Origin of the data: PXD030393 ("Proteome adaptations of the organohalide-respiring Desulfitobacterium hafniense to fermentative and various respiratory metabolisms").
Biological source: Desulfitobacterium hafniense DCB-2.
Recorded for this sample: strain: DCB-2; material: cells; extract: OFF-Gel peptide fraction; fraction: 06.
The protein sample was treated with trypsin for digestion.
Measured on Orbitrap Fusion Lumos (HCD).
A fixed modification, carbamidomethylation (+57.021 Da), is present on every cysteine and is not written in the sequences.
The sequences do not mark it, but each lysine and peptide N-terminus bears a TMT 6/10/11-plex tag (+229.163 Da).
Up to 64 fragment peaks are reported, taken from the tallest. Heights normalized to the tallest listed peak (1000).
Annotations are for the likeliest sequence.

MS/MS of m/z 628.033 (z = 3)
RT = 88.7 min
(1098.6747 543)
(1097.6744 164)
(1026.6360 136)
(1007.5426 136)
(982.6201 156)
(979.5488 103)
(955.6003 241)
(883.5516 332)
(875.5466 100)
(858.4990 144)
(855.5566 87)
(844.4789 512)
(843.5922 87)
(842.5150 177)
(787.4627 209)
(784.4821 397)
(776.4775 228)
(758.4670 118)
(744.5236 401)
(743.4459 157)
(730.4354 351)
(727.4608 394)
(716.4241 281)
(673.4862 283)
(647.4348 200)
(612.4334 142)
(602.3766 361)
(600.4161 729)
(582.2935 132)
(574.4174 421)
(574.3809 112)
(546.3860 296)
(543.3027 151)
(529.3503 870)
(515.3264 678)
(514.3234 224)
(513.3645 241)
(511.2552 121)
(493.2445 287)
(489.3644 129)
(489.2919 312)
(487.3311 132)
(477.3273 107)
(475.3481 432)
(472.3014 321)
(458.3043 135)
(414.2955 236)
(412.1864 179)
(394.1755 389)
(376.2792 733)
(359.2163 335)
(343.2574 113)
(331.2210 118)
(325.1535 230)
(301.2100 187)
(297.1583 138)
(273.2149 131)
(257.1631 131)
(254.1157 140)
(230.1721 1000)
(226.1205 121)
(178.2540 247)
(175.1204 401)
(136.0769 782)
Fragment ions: 376.28 is y1 | 489.36 is y2 | 546.39 is y3 | 647.43 is y4 | 776.48 is y5 | 875.55 is y6 | 331.22 is b1 | 489.29 is b3 | 602.38 is b4 | 730.44 is b5 | 844.48 is b6 | 1007.54 is b7 | 758.47 is y5-18 | 574.38 is a4 | 979.55 is a7 | 136.08 is immonium Y | 230.17 is tag ion
Call: TTGLQNYVETGIK
Chance of being right: 99%
Calculated mass: 1881.0613 Da; Explained intensity: 31%; Bond coverage: 11 of 12; Organism: Desulfitobacterium hafniense; Residues the ladder does not order: T2-G3
Probable co-eluting peptide: ALVVDGVVVR, charge 2, m/z 628.41; its peaks: 175.12 is y1 | 414.30 is b2 | 513.36 is b3 | 529.35 is y5 | 612.43 is b4 | 727.46 is b5 | 743.45 is y7 | 784.48 is b6 | 842.52 is y8 | 883.55 is b7 | 955.60 is y9 | 982.62 is b8